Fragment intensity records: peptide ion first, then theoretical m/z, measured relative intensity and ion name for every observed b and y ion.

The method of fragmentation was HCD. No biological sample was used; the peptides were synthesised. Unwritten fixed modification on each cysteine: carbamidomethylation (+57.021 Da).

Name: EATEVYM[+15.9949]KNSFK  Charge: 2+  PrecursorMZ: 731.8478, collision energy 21
(147.113 224) y1
(201.087 75) b2
(294.181 160) y2
(302.135 60) b3
(381.213 208) y3
(431.177 386) b4
(495.256 285) y4
(530.246 341) b5
(581.284 173) y9²⁺
(623.351 189) y5
(631.808 939) y10²⁺
(667.326 383) y11²⁺
(693.309 65) b6
(770.387 318) y6
(840.344 84) b7
(933.450 999) y7
(968.439 90) b8
(1032.518 481) y8
(1161.561 166) y9
(1169.514 154) b10
(1262.609 77) y10
(1316.583 88) b11

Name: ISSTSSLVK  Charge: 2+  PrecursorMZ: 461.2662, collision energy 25
(147.113 36) y1
(201.123 394) b2
(246.181 24) y2
(288.155 7) b3
(317.692 2) y6²⁺
(359.265 9) y3
(361.208 16) y7²⁺
(389.203 5) b4
(404.724 10) y8²⁺
(446.297 18) y4
(476.235 11) b5
(533.329 73) y5
(563.267 9) b6
(634.377 116) y6
(676.351 3) b7
(721.409 913) y7
(775.420 3) b8
(808.441 999) y8

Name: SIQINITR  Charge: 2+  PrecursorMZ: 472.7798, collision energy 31
(175.119 92) y1
(201.123 207) b2
(252.150 12) y4²⁺
(276.167 163) y2
(308.692 4) y5²⁺
(329.182 128) b3
(372.722 15) y6²⁺
(389.251 80) y3
(429.264 4) y7²⁺
(442.266 10) b4
(503.294 398) y4
(616.378 528) y5
(744.436 999) y6

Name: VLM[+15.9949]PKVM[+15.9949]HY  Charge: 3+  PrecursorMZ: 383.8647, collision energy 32
(182.081 915) y1
(213.160 165) b2
(283.126 55) y4²⁺
(319.140 648) y2
(347.173 121) y5²⁺
(360.195 22) b3
(395.699 999) y6²⁺
(466.175 227) y3
(469.217 280) y7²⁺
(484.756 10) b8²⁺
(525.759 92) y8²⁺
(565.244 296) y4
(585.343 11) b5
(693.339 146) y5
(790.392 710) y6
(937.427 9) y7

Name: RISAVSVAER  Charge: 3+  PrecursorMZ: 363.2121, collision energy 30
(175.119 562) y1
(237.637 22) y4²⁺
(270.192 11) b2
(304.162 102) y2
(307.685 8) b6²⁺
(357.224 57) b3
(375.199 477) y3
(428.262 530) b4
(474.267 999) y4
(527.330 175) b5
(561.299 391) y5
(614.362 111) b6

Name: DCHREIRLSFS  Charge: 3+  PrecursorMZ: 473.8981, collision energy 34
(106.050 944) y1
(253.118 123) y2
(276.065 85) b2
(285.116 53) b4²⁺
(349.637 70) b5²⁺
(406.179 34) b6²⁺
(413.124 36) b3
(484.230 264) b7²⁺
(504.285 317) y8²⁺
(540.772 77) b8²⁺
(572.815 972) y9²⁺
(584.288 999) b9²⁺
(609.336 83) y5
(652.830 175) y10²⁺
(657.822 383) b10²⁺
(698.267 63) b5
(722.420 58) y6
(851.462 61) y7

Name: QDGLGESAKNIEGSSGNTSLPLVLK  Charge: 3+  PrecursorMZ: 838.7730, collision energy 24
(147.113 176) y1
(244.093 450) b2
(260.197 487) y2
(301.114 388) b3
(359.265 168) y3
(414.198 410) b4
(500.738 107) b10²⁺
(569.402 999) y5
(600.262 135) b6
(621.802 220) b12²⁺
(650.312 120) b13²⁺
(682.486 316) y6
(687.294 102) b7
(693.828 175) b14²⁺
(737.344 170) b15²⁺
(769.518 722) y7
(822.877 180) b17²⁺
(870.566 555) y8
(873.400 175) b18²⁺
(886.427 130) b9
(958.028 209) y19²⁺
(973.458 142) b20²⁺
(984.609 297) y9
(1022.550 125) y20²⁺
(1041.630 546) y10
(1051.060 885) y21²⁺
(1107.602 176) y22²⁺
(1128.061 140) b23²⁺
(1128.662 362) y11
(1136.113 273) y23²⁺
(1215.694 133) y12
(1272.716 532) y13
(1401.758 267) y14

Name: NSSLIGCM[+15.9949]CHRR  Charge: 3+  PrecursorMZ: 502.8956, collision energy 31
(175.119 196) y1
(202.082 400) b2
(289.114 51) b3
(388.176 24) y5²⁺
(468.191 90) y6²⁺
(496.702 961) y7²⁺
(553.244 978) y8²⁺
(609.786 663) y9²⁺
(653.302 999) y10²⁺
(696.818 373) y11²⁺

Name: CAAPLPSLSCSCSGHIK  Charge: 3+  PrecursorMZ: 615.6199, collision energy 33
(147.113 647) y1
(232.075 660) b2
(260.197 165) y2
(303.112 899) b3
(397.256 64) y3
(400.165 101) b4
(454.277 64) y4
(474.705 97) y8²⁺
(513.249 408) b5
(518.221 98) y9²⁺
(541.309 137) y5
(574.763 86) y10²⁺
(618.279 72) y11²⁺
(666.805 999) y12²⁺
(697.334 138) b7
(701.340 201) y6
(771.874 78) y14²⁺
(788.372 363) y7
(807.392 85) y15²⁺
(948.403 287) y8
(1035.435 529) y9
(1148.519 140) y10
(1235.551 150) y11
(1332.604 288) y12

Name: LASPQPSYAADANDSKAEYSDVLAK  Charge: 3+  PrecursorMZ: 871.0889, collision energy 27
(147.113 15) y1
(185.128 82) b2
(218.150 26) y2
(272.160 57) b3
(331.234 22) y3
(369.213 8) b4
(430.302 30) y4
(497.272 59) b5
(545.329 5) y5
(562.303 4) y10²⁺
(594.325 2) b6
(605.819 33) y11²⁺
(632.361 11) y6
(663.333 7) y12²⁺
(681.357 3) b7
(720.354 8) y13²⁺
(755.873 41) y14²⁺
(795.425 28) y7
(813.386 26) y15²⁺
(844.400 5) b17²⁺
(848.905 50) y16²⁺
(884.423 72) y17²⁺
(924.467 19) y8
(965.955 36) y18²⁺
(995.504 47) y9
(1009.471 45) y19²⁺
(1057.997 999) y20²⁺
(1091.482 4) b21²⁺
(1101.521 4) b11
(1122.027 28) y21²⁺
(1123.599 6) y10
(1141.016 4) b22²⁺
(1170.553 136) y22²⁺
(1210.631 18) y11
(1214.069 45) y23²⁺
(1249.588 12) y24²⁺
(1325.658 6) y12
(1439.701 7) y13
(1510.738 13) y14
(1625.765 8) y15
(1696.802 5) y16
(1767.840 4) y17

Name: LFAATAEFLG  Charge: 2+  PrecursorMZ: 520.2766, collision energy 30
(189.123 999) y2
(261.160 511) b2
(332.197 343) b3
(504.282 195) b5
(575.319 225) b6
(704.361 923) b7
(851.430 513) b8

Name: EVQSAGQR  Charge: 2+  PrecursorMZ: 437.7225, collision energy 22
(175.119 150) y1
(229.118 175) b2
(323.667 620) y6²⁺
(360.199 596) y3
(518.268 999) y5
(646.327 560) y6